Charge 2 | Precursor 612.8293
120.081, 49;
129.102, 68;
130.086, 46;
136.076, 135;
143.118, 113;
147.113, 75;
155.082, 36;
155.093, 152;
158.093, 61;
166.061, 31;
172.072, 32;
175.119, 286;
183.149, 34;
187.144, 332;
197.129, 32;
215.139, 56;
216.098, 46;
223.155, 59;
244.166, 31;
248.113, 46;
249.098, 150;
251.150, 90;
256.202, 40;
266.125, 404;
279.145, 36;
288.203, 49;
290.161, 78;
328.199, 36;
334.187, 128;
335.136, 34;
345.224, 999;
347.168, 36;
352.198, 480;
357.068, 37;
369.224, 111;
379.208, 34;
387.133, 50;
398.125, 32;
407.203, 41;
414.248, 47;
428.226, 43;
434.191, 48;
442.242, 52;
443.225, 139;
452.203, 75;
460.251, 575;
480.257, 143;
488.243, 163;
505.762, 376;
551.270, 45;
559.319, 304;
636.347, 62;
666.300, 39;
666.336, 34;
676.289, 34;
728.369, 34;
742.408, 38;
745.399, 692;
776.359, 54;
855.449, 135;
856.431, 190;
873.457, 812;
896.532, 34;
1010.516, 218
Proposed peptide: TLHQWVN[+0.9840]GIR, 99%
Mods: deamidation on N7
Formula: C55H85N17O15
Precursor mass error: +2.4 ppm
Bond coverage: 8 of 9
Taxon: Homo sapiens
Measured neutral mass: 1223.644 Da
Stretches of unproven order: T1-L2
What each peak is: y3 (345.224), y7 (873.457), y6 (745.399), y4 (460.251), b3 (352.198), int HQ (266.125), y8²⁺ (505.762), a2 (187.144), y5 (559.319), y1 (175.119), y8 (1010.516), y7-NH3 (856.431), b4 (480.257), y4-NH3 (443.225), b3-H2O (334.187), int LH (251.150), int HQW (452.203), y1-NH3 (158.093), int LH-CO (223.155), b2 (215.139), y4-H2O (442.242), y2 (288.203), int HQWV (551.270), y3-NH3 (328.199), b5 (666.336), int LHQ (379.208), y6-NH3 (728.369), b2-H2O (197.129)

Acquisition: Source organism: Homo sapiens. Experimental condition: clinical group: histologically normal; time: fetal; material: brain; extract: basic reversed-phase peptide fractionation; method: basic reversed-phase fractionation, LTQ Orbitrap Elite; fraction: 11. Peptides were generated by digestion with trypsin. Fragmented by HCD.